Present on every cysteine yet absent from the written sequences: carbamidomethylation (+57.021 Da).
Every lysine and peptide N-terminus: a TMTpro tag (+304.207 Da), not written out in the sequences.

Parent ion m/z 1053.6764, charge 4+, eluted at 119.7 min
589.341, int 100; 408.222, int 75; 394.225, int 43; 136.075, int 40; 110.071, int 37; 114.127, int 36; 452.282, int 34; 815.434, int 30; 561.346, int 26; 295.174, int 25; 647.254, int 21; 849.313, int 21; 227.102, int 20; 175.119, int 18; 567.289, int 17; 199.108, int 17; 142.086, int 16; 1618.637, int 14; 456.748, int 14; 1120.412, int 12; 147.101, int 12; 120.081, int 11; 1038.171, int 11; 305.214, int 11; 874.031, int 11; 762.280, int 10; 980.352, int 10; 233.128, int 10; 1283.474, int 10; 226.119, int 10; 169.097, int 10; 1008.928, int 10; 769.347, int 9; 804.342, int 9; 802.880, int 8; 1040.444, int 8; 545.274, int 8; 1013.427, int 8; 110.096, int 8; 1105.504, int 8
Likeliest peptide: FHPEPYGLEDDQRSM[Oxidation]GYDDLDY[Phospho]GMMSDY[Phospho]GTAR (prob. 60%); FHPEPYGLEDDQRSM[Oxidation]GY[Phospho]DDLDYGMMSDY[Phospho]GTAR (prob. 25%); anything else (prob. 15%)
Too few site-determining ions to place the modification firmly.
Protein's organism: Homo sapiens; Measured neutral mass: 4210.676 Da
Identified fragments (first sequence):
589.341, int 100 <b2>; 408.222, int 75 <b4^2+>; 394.225, int 43 <unknown>; 136.075, int 40 <imm. Y>; 110.071, int 37 <imm. H>; 114.127, int 36 <unknown>; 452.282, int 34 <b1>; 815.434, int 30 <b4>; 561.346, int 26 <a2>; 295.174, int 25 <b2^2+>; 647.254, int 21 <y5>; 849.313, int 21 <y7>; 227.102, int 20 <int(PE)>; 175.119, int 18 <y1>; 567.289, int 17 <unknown>; 199.108, int 17 <int(PE-28)>; 142.086, int 16 <unknown>; 1618.637, int 14 <unknown>; 456.748, int 14 <b5^2+>; 1120.412, int 12 <unknown>; 147.101, int 12 <unknown>; 120.081, int 11 <imm. F>; 1038.171, int 11 <unknown>; 305.214, int 11 <intact tag>; 874.031, int 11 <unknown>; 762.280, int 10 <y6>; 980.352, int 10 <y8>; 233.128, int 10 <unknown>; 1283.474, int 10 <unknown>; 226.119, int 10 <unknown>; 169.097, int 10 <unknown>; 1008.928, int 10 <unknown>; 769.347, int 9 <unknown>; 804.342, int 9 <unknown>; 802.880, int 8 <b11^2+>; 1040.444, int 8 <unknown>; 545.274, int 8 <unknown>; 1013.427, int 8 <unknown>; 110.096, int 8 <unknown>; 1105.504, int 8 <unknown>

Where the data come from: Sampled organism(s): Homo sapiens. Sample conditions: strain: Panc 04.03; material: pancreatic cancer cells. The enzyme used for digestion was trypsin. Note that the data were acquired on Orbitrap Exploris 480 with HCD fragmentation.